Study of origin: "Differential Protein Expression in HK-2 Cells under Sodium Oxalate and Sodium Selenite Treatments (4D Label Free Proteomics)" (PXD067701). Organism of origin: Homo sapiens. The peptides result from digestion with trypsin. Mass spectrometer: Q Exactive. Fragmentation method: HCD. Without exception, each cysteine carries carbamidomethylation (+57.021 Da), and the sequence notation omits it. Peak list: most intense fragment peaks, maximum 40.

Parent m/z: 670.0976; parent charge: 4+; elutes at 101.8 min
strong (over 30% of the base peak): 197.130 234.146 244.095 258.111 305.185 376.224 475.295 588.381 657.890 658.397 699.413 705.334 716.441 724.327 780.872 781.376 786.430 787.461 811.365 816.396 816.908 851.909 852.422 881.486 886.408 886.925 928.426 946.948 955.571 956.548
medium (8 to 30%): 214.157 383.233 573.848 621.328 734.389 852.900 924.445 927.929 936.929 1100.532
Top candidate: GKFEELMVCSHEIAASTAQLVAASK
Confidence in the match: 0.90
Modifications: only the fixed ones; Elemental formula: C115H189N31O38S2; Monoisotopic mass: 2676.3251 Da; Matched intensity: 51%; Bond coverage: 11 of 24; From protein: Huntingtin-interacting protein 1 (HIP1, O00291); Location: 898-922; Precursor neutral mass: 2676.361 Da; Order taken from the database: G1-E12, S16-T17, S24-K25
Matched peaks: y2 = 234.146; y3 = 305.185; y4 = 376.224; y5 = 475.295; y6 = 588.381; y7-NH3 = 699.413; y7 = 716.441; b12²⁺ = 724.327; b13²⁺ = 780.872; b13²⁺ 13C = 781.376; y8 = 787.461; b14²⁺ = 816.396; b15²⁺ = 851.909; b16-H2O²⁺ = 886.408; b16-NH3²⁺ = 886.925; b17-H2O²⁺ = 936.929